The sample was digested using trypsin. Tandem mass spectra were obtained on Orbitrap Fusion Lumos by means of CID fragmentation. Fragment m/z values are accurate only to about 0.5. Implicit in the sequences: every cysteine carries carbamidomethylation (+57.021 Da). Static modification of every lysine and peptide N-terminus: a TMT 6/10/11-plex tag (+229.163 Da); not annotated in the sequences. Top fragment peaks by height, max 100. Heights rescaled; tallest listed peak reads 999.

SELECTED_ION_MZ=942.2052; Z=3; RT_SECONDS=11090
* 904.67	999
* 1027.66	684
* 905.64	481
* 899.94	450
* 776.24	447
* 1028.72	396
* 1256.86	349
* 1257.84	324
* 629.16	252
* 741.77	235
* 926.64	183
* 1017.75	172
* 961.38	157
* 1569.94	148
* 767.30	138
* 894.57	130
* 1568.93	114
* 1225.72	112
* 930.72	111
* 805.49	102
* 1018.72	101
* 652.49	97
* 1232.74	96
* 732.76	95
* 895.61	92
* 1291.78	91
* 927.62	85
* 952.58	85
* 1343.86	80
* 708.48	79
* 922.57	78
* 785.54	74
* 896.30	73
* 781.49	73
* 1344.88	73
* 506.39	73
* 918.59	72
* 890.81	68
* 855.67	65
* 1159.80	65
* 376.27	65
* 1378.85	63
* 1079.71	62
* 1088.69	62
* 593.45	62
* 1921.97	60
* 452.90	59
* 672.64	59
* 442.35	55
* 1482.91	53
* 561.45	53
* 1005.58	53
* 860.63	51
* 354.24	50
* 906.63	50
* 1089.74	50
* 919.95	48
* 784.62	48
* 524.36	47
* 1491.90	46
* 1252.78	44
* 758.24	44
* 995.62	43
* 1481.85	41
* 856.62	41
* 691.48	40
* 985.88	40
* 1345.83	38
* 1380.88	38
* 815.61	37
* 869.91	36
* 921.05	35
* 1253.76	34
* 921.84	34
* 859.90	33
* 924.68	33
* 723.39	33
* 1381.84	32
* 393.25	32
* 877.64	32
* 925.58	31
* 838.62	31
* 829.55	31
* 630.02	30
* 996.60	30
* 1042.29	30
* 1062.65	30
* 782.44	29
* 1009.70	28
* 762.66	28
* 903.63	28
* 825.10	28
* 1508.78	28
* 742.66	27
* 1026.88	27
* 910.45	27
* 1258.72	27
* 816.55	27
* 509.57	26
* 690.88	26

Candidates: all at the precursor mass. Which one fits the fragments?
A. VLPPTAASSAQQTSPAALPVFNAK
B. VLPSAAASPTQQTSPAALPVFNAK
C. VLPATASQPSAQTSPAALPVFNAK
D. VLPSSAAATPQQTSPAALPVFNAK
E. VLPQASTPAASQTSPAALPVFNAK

Option D.

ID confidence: firm, 99%
Fragment matches: 376.27 (y1 +K); 561.45 (y3 +NA); 708.48 (y4 +F); 904.67 (y6 +PV); 452.90 (y6++); 1017.75 (y7 +L); 1088.69 (y8 +A); 1159.80 (y9 +A); 1256.86 (y10 +P); 629.16 (y10++); 1343.86 (y11 +S); 899.94 (y15++); 985.88 (y17++ +AT); 442.35 (b2 +VL); 784.62 (b6); 855.67 (b7 +A); 926.64 (b8 +A); 1027.66 (b9 +T); 1252.78 (b11 +PQ); 1380.88 (b12 +Q); 1481.85 (b13 +T); 741.77 (b13++); 1568.93 (b14 +S); 961.38 (b18++); 732.76 (b13-H2O++); 776.24 (b14-H2O++); 856.62 (b7 isotope); 905.64 (y6 isotope); 927.62 (b8 isotope); 1018.72 (y7 isotope); 1028.72 (b9 isotope); 1089.74 (y8 isotope); 1253.76 (b11 isotope); 1257.84 (y10 isotope); 1344.88 (y11 isotope); 1381.84 (b12 isotope)